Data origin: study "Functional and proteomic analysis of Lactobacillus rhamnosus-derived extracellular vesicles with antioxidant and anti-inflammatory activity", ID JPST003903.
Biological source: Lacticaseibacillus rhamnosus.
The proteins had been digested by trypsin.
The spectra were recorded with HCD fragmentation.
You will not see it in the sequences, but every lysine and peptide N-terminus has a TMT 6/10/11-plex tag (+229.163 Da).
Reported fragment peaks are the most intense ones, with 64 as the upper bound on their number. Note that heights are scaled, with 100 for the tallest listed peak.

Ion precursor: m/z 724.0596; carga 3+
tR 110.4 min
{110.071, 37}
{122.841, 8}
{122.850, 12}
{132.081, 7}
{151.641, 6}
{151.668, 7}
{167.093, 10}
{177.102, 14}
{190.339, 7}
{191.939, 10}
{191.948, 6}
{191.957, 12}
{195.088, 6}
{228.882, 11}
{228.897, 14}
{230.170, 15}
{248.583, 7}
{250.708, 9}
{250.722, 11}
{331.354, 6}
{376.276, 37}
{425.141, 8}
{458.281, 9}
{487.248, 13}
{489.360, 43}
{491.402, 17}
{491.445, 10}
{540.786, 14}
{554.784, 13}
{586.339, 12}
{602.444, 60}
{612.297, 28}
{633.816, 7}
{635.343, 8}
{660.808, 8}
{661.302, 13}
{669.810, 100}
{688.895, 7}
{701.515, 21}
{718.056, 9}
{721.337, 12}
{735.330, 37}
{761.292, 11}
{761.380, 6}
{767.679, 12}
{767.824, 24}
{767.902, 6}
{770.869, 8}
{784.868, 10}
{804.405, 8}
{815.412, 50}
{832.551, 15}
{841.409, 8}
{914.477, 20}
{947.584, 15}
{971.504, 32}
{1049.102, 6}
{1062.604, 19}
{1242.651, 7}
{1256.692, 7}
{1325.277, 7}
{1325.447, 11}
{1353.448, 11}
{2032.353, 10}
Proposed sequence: DLQNDVGHDDMVLLK
Confidence: 0.99
Formula: C88[13C]8H158N22[15N]2O30S
Precursor error: +3.0 ppm
Share of listed intensity explained: 64%
Cleavages seen: 12 of 14
Taxon: Lacticaseibacillus rhamnosus
Neutral mass: 2169.157 Da
Fragment assignments: 110.07 [imm(H)], 167.09 [internal-GH-CO], 195.09 [internal-GH], 230.17 [cleaved tag], 376.28 [y1], 425.14 [internal-GHDD], 458.28 [b2], 489.36 [y2], 554.78 [b8++], 586.34 [b3], 602.44 [y3], 612.30 [b9++], 660.81 [b10-H2O++], 661.30 [b10-NH3++], 669.81 [b10++], 701.52 [y4], 718.06 [precursor-H2O+++], 735.33 [b11++], 784.87 [b12++], 815.41 [b5], 832.55 [y5], 841.41 [b13++], 914.48 [b6], 947.58 [y6], 971.50 [b7], 1062.60 [y7], 1256.69 [y9]